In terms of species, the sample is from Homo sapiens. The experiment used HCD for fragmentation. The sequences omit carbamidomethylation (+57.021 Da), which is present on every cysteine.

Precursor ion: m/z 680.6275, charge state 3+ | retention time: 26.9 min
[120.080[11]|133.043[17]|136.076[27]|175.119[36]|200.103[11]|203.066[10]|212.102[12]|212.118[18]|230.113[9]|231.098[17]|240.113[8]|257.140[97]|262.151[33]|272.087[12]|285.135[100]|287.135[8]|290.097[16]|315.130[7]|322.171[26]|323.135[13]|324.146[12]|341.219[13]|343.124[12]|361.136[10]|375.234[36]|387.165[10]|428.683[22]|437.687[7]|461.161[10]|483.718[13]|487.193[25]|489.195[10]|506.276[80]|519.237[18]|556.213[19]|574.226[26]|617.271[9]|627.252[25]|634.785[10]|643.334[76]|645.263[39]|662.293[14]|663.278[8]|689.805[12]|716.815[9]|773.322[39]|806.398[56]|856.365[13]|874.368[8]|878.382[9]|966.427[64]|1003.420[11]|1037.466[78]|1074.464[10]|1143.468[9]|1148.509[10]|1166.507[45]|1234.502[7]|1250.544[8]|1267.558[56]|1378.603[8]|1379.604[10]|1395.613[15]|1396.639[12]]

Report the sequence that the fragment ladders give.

The precursor ion at m/z 680.6275 carries charge 3+, so its neutral mass is 2038.861 Da.

y series, C-terminal end first, starting from the mass of water plus a proton (19.018):
y1 175.119: +156.101 = R
y2 262.151: +87.032 = S
y3 375.234: +113.083 = L/I
y4 506.276: +131.042 = M
y5 643.334: +137.058 = H
y6 806.398: +163.064 = Y
y7 966.427: +160.029 = C(+57.02)
y8 1037.466: +71.039 = A
y9 1166.507: +129.041 = E
y10 1267.558: +101.051 = T
y11 1395.613: +128.055 = Q
From the final y ion to the whole peptide (MH+): 644.25 = an unresolved gap

b series, read from the N-terminus, beginning at a proton (1.007):
b2 285.135: +284.128 = a mass that would fit F + H
b4 487.193: +202.058 = a mass that would fit A + M, or D + S
b5 574.226: +87.033 = S
b6 645.263: +71.037 = A
b7 773.322: +128.059 = Q
b8 874.368: +101.046 = T
b9 1003.420: +129.052 = E

From these steps alone: [284.128 Da][202.058 Da]SAQTEACYHMLSR. I and L are not distinguished.

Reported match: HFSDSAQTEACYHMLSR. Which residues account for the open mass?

284.128: HF, 284.127 by calculation
202.058: SD, 202.059 by calculation
Whole peptide: calculated 2038.863 Da, measured 2038.861.

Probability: 0.99
Labelled peaks: 175.119 = y1; 262.151 = y2; 375.234 = y3; 506.276 = y4; 643.334 = y5; 322.171 = y5++; 806.398 = y6; 966.427 = y7; 483.718 = y7++; 1037.466 = y8; 519.237 = y8++; 1166.507 = y9; 1267.558 = y10; 1395.613 = y11; 878.382 = y15++; 285.135 = b2; 487.193 = b4; 574.226 = b5; 645.263 = b6; 323.135 = b6++; 773.322 = b7; 387.165 = b7++; 874.368 = b8; 437.687 = b8++; 1003.420 = b9; 556.213 = b5-H2O; 627.252 = b6-H2O; 856.365 = b8-H2O; 428.683 = b8-H2O++; 257.140 = a2; 617.271 = a6; 200.103 = AQ internal; 203.066 = SD internal; 212.102 = QT-H2O internal; 230.113 = QT internal; 231.098 = TE internal; 272.087 = SDS-H2O internal; 287.135 = SAQ internal; 290.097 = SDS internal; 361.136 = SDSA internal; 461.161 = CYH internal; 120.080 = F immonium; 133.043 = C(cam) immonium; 136.076 = Y immonium